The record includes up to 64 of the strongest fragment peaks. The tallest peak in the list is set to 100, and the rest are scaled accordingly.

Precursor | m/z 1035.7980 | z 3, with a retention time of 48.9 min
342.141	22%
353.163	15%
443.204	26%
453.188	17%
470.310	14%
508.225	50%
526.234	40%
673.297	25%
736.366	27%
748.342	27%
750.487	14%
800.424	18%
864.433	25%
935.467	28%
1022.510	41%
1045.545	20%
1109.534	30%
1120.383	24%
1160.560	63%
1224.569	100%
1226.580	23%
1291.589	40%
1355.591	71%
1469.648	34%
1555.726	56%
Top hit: [Gln->pyro-Glu]-QMVTTFGM[Oxidation]SDIGPWSLMDSSAQSDVIM[Oxidation]R
Match confidence: fairly confident, 90%
Mods: cyclisation to pyroglutamate on the N-terminus, oxidation on M8 and oxidation on M27; Mass error: +3.9 ppm; Backbone bonds with an ion: 10 of 27; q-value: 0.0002; Precursor neutral mass: 3104.372 Da
Peak identities:
443.204: b4
453.188: int. TFGM[Oxidation]
470.310: y4-CH4SO
526.234: b5-H2O
673.297: b6-H2O
736.366: y6
748.342: b7
864.433: y7
935.467: y8
1022.510: y9
1045.545: y10-CH4SO
1109.534: y10
1160.560: y11-CH4SO
1224.569: y11
1355.591: y12
1555.726: y14

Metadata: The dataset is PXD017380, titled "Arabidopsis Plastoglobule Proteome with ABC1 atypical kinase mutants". Sample species: Arabidopsis thaliana. Sample details: strain: Col-0; time: 2.5 weeks growth; medium: soil, 16 hour photoperiod. Proteins were proteolysed with trypsin. MS used: Q Exactive.